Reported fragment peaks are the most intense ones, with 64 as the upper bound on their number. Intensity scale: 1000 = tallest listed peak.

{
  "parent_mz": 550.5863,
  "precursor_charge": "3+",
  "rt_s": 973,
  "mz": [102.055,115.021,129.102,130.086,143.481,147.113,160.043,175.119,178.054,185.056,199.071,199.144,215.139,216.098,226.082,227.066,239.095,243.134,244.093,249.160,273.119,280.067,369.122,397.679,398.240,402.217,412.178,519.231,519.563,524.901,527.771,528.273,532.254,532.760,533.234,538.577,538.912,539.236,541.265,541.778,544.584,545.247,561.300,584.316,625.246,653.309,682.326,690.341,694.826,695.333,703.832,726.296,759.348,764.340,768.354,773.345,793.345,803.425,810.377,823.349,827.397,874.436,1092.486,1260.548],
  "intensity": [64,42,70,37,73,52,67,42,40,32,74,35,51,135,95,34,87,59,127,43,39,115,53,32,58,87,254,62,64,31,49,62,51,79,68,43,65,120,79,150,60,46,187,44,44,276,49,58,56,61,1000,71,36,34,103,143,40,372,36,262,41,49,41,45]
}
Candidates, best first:
1) NETGRPATPTM[Dioxidation]EADK: 85%
2) something unlisted: 15%
Mods: dioxidation on M11; Molecular formula: C65H108N20O28S; Calculated monoisotopic mass: 1648.7363 Da; Cleavages seen: 8 of 14; Protein's organism: Caenorhabditis elegans
Assigned peaks:
  102.055 imm. E
  129.102 y1-H2O
  130.086 y1-NH3
  147.113 y1
  216.098 a2
  226.082 b2-H2O
  227.066 b2-NH3
  244.093 b2
  412.178 y7 2+
  544.584 precursor-H2O 3+
  625.246 y5
  653.309 y12 2+
  694.826 y13-H2O 2+
  695.333 y13-H2O 2+ isotope
  703.832 y13 2+
  726.296 y6
  759.348 y14-H2O 2+
  768.354 y14 2+
  810.377 b8-NH3
  823.349 y7
  827.397 b8
  1092.486 y10

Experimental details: Origin (species): Caenorhabditis elegans. Conditions of this sample: treatment: BS3 cross-linking; dose: 0.5 mM BS3; extract: in-gel trypsin digest of cross-linked bands. Protease for the digest: trypsin. These spectra were measured on Orbitrap Ascend.